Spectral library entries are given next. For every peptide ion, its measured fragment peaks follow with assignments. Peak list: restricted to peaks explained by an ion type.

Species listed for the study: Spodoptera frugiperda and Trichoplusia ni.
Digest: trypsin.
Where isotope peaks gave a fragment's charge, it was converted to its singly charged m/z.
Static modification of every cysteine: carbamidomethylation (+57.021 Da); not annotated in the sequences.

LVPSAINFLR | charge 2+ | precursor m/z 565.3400
peak 120.08 I=450 (imm F)
peak 157.10 I=232 (internal PS-CO)
peak 158.09 I=49 (y1-NH3)
peak 159.08 I=194 (internal SA)
peak 167.08 I=105 (internal PS-H2O)
peak 175.12 I=432 (y1)
peak 185.09 I=196 (internal PS)
peak 185.16 I=462 (a2)
peak 213.16 I=92 (b2)
peak 238.12 I=143 (internal PSA-H2O)
peak 256.13 I=193 (internal PSA)
peak 288.20 I=78 (y2)
peak 435.27 I=48 (y3)
peak 549.31 I=323 (y4)
peak 662.40 I=219 (y5)
peak 733.43 I=508 (y6)
peak 802.45 I=66 (y7-H2O)
peak 820.47 I=999 (y7)
peak 900.50 I=43 (y8-NH3)
peak 917.52 I=926 (y8)
P(correct): 99%

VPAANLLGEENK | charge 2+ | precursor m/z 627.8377
peak 129.10 I=731 (y1-H2O)
peak 130.09 I=196 (y1-NH3)
peak 141.10 I=799 (internal PA-CO)
peak 147.11 I=329 (y1)
peak 169.10 I=999 (internal PA)
peak 169.13 I=604 (a2)
peak 197.13 I=538 (b2)
peak 240.13 I=576 (internal PAA)
peak 244.13 I=180 (y2-NH3)
peak 261.16 I=583 (y2)
peak 268.17 I=253 (b3)
peak 299.17 I=160 (internal ANL)
peak 354.18 I=377 (internal PAAN)
peak 372.19 I=202 (y3-H2O)
peak 390.20 I=215 (y3)
peak 467.26 I=386 (internal PAANL)
peak 576.26 I=949 (y5)
peak 689.35 I=807 (y6)
peak 802.43 I=341 (y7)
peak 916.47 I=420 (y8)
peak 987.51 I=718 (y9)
peak 1058.55 I=755 (y10)
peak 1155.60 I=788 (y11)
peak 1254.67 I=598 (precursor)
P(correct): 99%